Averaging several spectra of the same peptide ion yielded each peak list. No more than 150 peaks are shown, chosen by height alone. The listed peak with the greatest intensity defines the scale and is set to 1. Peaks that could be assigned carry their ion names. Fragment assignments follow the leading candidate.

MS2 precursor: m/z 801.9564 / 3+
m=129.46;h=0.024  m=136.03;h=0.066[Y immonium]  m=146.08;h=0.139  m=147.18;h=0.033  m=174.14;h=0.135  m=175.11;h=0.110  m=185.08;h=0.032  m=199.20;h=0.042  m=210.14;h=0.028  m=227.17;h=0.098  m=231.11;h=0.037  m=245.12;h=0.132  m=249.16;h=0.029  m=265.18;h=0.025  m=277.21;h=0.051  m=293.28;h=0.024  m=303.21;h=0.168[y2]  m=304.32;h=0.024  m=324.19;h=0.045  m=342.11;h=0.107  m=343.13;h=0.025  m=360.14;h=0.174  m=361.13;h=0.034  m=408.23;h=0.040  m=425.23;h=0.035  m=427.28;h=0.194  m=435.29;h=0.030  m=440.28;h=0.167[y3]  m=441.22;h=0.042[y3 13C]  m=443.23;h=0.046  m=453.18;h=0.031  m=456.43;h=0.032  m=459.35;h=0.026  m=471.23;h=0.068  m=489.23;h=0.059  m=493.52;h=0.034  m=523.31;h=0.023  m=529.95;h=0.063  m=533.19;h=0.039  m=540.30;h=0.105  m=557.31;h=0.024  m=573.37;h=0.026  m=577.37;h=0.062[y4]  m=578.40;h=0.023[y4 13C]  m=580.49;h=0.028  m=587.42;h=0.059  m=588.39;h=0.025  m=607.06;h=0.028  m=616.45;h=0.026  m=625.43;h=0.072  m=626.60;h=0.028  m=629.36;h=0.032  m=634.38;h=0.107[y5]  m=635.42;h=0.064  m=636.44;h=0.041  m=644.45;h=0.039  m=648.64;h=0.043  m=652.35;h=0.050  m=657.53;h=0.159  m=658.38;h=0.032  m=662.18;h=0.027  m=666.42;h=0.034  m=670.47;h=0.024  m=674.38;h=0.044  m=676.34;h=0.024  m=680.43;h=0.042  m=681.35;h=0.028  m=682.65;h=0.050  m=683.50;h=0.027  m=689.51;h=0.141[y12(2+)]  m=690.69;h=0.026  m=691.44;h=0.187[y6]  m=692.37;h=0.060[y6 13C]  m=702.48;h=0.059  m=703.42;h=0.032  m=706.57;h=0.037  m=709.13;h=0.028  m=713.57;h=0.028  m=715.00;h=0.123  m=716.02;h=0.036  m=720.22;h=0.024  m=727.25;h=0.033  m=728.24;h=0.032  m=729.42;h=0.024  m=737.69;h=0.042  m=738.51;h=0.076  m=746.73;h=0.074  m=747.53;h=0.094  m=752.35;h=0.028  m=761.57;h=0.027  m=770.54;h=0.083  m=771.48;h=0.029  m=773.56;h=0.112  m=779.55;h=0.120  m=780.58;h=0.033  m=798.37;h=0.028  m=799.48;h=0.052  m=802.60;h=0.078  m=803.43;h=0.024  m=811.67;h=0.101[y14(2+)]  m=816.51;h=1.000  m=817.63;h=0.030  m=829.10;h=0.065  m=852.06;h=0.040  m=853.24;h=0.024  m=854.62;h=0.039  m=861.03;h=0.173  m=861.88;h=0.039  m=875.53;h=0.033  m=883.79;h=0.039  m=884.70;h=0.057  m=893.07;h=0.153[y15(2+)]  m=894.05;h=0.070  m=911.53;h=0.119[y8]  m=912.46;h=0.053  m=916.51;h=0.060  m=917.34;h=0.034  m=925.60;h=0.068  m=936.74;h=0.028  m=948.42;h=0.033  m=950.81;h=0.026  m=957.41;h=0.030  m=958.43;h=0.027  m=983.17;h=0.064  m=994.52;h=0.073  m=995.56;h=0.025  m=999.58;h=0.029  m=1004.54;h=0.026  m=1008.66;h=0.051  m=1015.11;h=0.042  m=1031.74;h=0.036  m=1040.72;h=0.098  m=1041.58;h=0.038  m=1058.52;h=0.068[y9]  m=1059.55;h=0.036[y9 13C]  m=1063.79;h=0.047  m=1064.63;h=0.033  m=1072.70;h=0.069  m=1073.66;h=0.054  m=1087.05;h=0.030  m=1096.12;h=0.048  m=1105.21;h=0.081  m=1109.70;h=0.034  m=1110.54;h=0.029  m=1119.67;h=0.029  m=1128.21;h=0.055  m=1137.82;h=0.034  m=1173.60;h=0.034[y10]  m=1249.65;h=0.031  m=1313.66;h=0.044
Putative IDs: {"MEDDEYEDGM(ox)DM(ox)GYGGHHQR": "70%", "M(ox)EDDEYEDGMDM(ox)GYGGHHQR": "30%"}

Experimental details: Taxon: Zea mays. Fragmentation used: HCD. Fragment masses are of low resolution, good to about 0.5 m/z.